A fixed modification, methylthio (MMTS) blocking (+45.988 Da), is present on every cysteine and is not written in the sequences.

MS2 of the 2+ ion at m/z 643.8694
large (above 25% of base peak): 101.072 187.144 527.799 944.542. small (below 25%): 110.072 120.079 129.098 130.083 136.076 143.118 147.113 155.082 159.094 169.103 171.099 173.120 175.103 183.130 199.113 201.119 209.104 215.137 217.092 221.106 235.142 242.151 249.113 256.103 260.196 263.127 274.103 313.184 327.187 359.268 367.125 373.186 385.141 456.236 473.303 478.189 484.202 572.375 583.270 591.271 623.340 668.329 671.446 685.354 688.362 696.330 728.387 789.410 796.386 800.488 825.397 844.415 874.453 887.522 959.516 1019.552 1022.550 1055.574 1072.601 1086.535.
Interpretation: TLQGSEVVNVLK
Probability correct: 99%
PTMs: none
Theoretical neutral mass: 1285.7242 Da
Precursor mass error: +0.1 ppm
Explained intensity: 54%
Backbone bonds with an ion: 10 of 11
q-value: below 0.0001
Protein match: Programmed cell death 6-interacting protein (PDCD6IP, Q5ZJ70)
Position in protein: 546-557
Measured neutral mass: 1285.724 Da
Residues the ladder does not order: T1-L2
Marked peaks:
mz,ion
101.072,imm(Q)
147.113,y1+
187.144,a2+
215.137,b2+
242.151,int(LQ)
260.196,y2+
274.103,int(GSE)
359.268,y3+
473.303,y4+
527.799,y10-H2O++
572.375,y5+
671.446,y6+
800.488,y7+
887.522,y8+
944.542,y9+
1055.574,y10-NH3+
1072.601,y10+

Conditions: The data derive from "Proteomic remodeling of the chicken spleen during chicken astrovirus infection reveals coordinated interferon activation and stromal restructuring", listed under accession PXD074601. The sample was sourced from Gallus gallus. The sample: strain: specific-pathogen-free White Leghorn; material: spleen; time: 4 days post-infection. The proteins had been digested by trypsin. The spectra were recorded on Q Exactive.